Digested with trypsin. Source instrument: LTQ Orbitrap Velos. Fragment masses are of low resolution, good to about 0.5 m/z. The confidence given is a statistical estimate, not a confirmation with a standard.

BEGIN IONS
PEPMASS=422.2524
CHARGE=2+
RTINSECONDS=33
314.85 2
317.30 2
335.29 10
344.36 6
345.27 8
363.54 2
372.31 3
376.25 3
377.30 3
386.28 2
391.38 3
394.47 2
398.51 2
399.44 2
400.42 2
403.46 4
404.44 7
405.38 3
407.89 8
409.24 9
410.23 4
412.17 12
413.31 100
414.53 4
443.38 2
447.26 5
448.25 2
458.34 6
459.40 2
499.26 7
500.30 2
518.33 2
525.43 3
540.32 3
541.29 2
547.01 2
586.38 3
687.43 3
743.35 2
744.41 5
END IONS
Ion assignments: 345.27 y3 +GLR, 458.34 y4 +L, 586.38 y5 +Q, 687.43 y6 +T, 744.41 y7 +G, 499.26 b5, 335.29 y6-H2O^2, 413.31 prec-H2O^2, 459.40 y4+i, 500.30 b5+i
Hits: {"VGTQLGLR": "98%"}
Formula: C36H66N12O11; Monoisotopic mass: 842.4974 Da; Mass error: -8.5 ppm; Matched intensity: 57%; Measured neutral mass: 842.490 Da; Order not fixed by the main ion series: G6-R8